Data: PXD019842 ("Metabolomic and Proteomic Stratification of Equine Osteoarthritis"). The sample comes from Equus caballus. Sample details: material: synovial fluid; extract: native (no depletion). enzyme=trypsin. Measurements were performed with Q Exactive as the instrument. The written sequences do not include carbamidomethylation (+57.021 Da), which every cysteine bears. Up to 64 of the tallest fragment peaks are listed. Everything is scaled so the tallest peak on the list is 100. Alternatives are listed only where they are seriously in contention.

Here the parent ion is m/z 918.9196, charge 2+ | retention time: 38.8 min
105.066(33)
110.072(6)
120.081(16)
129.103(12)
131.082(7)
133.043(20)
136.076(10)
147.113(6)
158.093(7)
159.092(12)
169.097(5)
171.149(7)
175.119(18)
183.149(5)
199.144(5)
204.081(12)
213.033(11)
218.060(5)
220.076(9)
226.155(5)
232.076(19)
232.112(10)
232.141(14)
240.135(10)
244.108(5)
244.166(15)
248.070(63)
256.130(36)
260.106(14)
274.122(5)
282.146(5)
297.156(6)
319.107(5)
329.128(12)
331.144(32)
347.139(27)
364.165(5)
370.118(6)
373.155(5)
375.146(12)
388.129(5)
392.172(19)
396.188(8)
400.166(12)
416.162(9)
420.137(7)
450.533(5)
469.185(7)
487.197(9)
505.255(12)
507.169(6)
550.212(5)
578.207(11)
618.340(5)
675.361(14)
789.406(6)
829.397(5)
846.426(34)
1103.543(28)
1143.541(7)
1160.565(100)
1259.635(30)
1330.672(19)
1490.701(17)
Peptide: SCVCAVGWAGNGLLCGR
Match probability: 99%
PTMs: only the fixed ones; Calculated monoisotopic mass: 1835.8229 Da; Backbone bonds with an ion: 14 of 16; Source protein: Cartilage oligomeric matrix protein (COMP, F6U3D3); Protein positions: 256-272; Neutral mass: 1835.825 Da
Labelled peaks:
105.066(33) [?]
110.072(6) [?]
120.081(16) [?]
129.103(12) [?]
131.082(7) [?]
133.043(20) [immonium C(cam)]
136.076(10) [?]
147.113(6) [?]
158.093(7) [y1-NH3]
159.092(12) [immonium W]
169.097(5) [?]
171.149(7) [?]
175.119(18) [y1]
183.149(5) [?]
199.144(5) [?]
204.081(12) [int CA-CO]
213.033(11) [?]
218.060(5) [int CG]
220.076(9) [a2]
226.155(5) [?]
232.076(19) [int CA]
232.112(10) [int CV-CO]
232.141(14) [y2]
240.135(10) [?]
244.108(5) [int GW]
244.166(15) [?]
248.070(63) [b2]
256.130(36) [?]
260.106(14) [int CV]
274.122(5) [int LC]
282.146(5) [?]
297.156(6) [?]
319.107(5) [?]
329.128(12) [b3-H2O]
331.144(32) [int VCA]
347.139(27) [b3]
364.165(5) [?]
370.118(6) [?]
373.155(5) [?]
375.146(12) [y3-NH3]
388.129(5) [?]
392.172(19) [y3]
396.188(8) [?]
400.166(12) [?]
416.162(9) [?]
420.137(7) [int CVC]
450.533(5) [?]
469.185(7) [?]
487.197(9) [?]
505.255(12) [y4]
507.169(6) [b4]
550.212(5) [a5]
578.207(11) [b5]
618.340(5) [y5]
675.361(14) [y6]
789.406(6) [y7]
829.397(5) [y8-NH3]
846.426(34) [y8]
1103.543(28) [y10]
1143.541(7) [y11-NH3]
1160.565(100) [y11]
1259.635(30) [y12]
1330.672(19) [y13]
1490.701(17) [y14]